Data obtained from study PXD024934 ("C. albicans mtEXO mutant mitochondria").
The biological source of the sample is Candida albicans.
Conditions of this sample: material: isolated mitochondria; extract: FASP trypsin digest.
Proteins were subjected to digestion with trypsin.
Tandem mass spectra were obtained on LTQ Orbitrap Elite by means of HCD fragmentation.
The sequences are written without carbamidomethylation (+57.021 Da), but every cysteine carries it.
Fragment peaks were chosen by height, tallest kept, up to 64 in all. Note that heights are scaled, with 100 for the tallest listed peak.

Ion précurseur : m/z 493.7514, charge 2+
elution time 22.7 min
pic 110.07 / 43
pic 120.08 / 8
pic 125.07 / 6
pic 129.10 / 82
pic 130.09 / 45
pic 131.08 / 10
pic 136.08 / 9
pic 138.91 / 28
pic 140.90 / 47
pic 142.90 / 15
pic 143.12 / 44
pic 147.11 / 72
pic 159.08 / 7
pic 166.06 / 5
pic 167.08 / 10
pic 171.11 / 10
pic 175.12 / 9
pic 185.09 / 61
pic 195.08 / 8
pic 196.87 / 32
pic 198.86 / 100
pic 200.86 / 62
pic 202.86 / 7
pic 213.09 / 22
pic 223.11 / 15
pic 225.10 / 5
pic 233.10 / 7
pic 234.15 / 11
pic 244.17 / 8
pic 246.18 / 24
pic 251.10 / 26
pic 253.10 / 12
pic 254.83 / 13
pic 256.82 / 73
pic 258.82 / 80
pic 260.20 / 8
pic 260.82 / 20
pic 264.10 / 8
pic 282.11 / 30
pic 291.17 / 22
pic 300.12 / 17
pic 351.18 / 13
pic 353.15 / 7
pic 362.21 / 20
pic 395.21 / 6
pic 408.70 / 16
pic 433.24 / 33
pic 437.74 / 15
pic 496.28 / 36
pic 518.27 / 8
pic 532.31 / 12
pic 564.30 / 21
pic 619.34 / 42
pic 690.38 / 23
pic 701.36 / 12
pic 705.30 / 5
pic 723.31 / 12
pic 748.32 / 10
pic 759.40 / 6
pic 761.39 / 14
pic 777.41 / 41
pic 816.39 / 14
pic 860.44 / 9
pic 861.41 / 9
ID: AVDHGSSSVK, 0.99
Modified residues: none | Chemical formula: C40H67N13O16 | Theoretical neutral mass: 985.4829 Da | Mass error: +5.4 ppm | Share of listed intensity explained: 27% | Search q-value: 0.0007 | Residues whose order the peaks leave open: A1-V2, G5-S8
Labelled peaks: 110.07 is immonium H | 129.10 is y1-H2O | 130.09 is y1-NH3 | 143.12 is a2 | 147.11 is y1 | 171.11 is b2 | 246.18 is y2 | 351.18 is y7(2+) | 408.70 is y8(2+) | 564.30 is y6 | 701.36 is y7 | 723.31 is b8-H2O | 816.39 is y8